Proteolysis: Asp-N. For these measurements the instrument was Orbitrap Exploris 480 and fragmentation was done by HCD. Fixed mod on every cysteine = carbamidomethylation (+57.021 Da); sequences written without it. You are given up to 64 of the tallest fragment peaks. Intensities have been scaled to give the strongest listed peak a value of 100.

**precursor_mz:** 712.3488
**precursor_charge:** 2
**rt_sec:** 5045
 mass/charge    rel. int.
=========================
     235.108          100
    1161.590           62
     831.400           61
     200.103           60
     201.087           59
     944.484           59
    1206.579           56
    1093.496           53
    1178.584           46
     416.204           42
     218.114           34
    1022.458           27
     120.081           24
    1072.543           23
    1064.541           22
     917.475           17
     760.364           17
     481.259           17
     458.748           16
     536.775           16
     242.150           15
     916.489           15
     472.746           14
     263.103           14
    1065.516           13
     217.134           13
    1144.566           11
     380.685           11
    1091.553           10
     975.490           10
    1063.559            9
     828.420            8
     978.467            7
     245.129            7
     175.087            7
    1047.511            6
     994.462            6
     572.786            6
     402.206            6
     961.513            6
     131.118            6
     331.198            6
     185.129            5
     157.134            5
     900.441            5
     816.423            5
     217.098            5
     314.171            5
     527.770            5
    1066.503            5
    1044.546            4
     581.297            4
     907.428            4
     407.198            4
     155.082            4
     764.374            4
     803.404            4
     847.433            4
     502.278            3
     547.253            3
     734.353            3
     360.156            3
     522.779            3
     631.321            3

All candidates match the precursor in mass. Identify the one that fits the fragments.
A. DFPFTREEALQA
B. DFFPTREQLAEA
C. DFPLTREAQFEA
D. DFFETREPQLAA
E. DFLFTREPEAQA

Answer A: DFPFTREEALQA.

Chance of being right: 99%
Peaks accounted for:
* 120.081 = F immonium
* 157.134 = int AL-CO
* 185.129 = int AL
* 200.103 = y2-H2O+
* 201.087 = y2-NH3+
* 217.134 = int FP-CO
* 218.114 = y2+
* 235.108 = a2+
* 242.150 = int LQ
* 245.129 = int FP
* 263.103 = b2+
* 314.171 = y3-NH3+
* 331.198 = y3+
* 360.156 = b3+
* 502.278 = int PFTR
* 547.253 = b9++
* 572.786 = y10-NH3++
* 581.297 = y10++
* 631.321 = int PFTRE
* 760.364 = int PFTREE
* 764.374 = b6+
* 816.423 = y7+
* 900.441 = y8-NH3+
* 917.475 = y8+
* 994.462 = a8+
* 1022.458 = b8+
* 1047.511 = y9-NH3+
* 1064.541 = y9+
* 1093.496 = b9+
* 1144.566 = y10-NH3+
* 1161.590 = y10+
* 1178.584 = a10+
* 1206.579 = b10+